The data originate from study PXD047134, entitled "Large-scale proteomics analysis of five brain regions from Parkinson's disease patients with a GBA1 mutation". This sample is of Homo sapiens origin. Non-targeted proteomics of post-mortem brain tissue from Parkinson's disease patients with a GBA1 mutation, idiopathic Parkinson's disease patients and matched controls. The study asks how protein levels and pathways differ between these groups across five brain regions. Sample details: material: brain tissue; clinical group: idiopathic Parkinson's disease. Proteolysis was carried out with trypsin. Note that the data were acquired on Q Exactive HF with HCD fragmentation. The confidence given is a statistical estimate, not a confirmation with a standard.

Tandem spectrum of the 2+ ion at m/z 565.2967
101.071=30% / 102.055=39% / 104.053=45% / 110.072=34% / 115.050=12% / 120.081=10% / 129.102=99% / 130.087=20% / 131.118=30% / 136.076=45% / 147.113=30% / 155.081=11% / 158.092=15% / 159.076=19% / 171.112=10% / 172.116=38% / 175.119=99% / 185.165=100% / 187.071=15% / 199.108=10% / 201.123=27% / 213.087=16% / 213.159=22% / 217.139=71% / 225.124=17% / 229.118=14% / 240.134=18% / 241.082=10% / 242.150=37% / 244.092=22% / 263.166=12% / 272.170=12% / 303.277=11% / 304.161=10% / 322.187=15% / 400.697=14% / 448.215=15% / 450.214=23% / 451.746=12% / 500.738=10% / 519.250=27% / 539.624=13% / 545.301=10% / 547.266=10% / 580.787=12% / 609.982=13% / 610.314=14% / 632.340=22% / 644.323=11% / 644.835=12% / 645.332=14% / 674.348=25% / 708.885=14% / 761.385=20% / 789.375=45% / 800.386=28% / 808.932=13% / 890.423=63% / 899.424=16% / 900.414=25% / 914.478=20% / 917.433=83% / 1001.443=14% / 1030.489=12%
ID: VIQDEQLER, 99%
Modified residues: none; Formula: C47H80N14O18; Theoretical neutral mass: 1128.5775 Da; Mass error: +1.2 ppm; Share of listed intensity explained: 33%; Backbone bonds with an ion: 6 of 8; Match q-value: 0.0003; Species: Homo sapiens; Measured neutral mass: 1128.579 Da; Order not fixed by the main ion series: V1-I2, Q6-L7
Ions assigned: 101.071 is imm Q | 102.055 is imm E | 158.092 is y1-NH3 | 175.119 is y1 | 185.165 is a2 | 213.159 is b2 | 304.161 is y2 | 450.214 is y7-H2O++ | 545.301 is y4 | 674.348 is y5 | 789.375 is y6 | 899.424 is y7-H2O | 900.414 is y7-NH3 | 917.433 is y7